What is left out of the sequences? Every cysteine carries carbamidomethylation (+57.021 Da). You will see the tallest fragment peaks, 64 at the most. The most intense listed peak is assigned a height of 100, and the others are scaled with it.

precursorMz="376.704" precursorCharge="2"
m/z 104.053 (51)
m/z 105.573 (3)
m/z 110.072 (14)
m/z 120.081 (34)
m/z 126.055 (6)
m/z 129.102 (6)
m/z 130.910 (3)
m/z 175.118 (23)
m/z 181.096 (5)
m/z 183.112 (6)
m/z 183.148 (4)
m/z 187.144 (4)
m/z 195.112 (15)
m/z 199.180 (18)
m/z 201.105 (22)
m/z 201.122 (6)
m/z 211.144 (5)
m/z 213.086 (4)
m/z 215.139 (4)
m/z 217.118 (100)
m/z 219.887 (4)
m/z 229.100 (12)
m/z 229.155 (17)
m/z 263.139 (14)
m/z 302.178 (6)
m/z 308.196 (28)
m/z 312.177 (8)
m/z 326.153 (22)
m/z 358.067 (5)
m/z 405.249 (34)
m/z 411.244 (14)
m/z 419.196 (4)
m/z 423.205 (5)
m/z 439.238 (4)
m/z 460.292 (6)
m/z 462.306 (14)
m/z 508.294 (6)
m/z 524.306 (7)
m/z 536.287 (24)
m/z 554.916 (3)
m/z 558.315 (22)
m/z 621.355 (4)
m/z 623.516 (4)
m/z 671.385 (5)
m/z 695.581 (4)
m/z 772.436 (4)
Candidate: MPPPLPT 0.90
Modified residues: none; Molecular formula: C35H57N7O9S; Calculated mass: 751.3938 Da; Share of listed intensity explained: 55%; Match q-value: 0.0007; Observed mass: 751.393 Da; Cleavage: one end was not made by the enzyme
Peak annotations: y2+ = 217.118; y5+ = 524.306; y6+ = 621.355; b2+ = 229.100; b3+ = 326.153; b4+ = 423.205; b5+ = 536.287; a2+ = 201.105; a5+ = 508.294; internal PL-CO = 183.148; internal PP = 195.112; internal PL = 211.144; internal PPL = 308.196; internal PPPL = 405.249; immonium M = 104.053

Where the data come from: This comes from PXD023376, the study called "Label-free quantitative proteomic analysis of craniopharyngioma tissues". Organism: Homo sapiens. Experimental condition: material: tumor tissue; clinical group: adamantinomatous craniopharyngioma. Proteins were digested with trypsin. Data were collected with HCD fragmentation on Q Exactive Plus.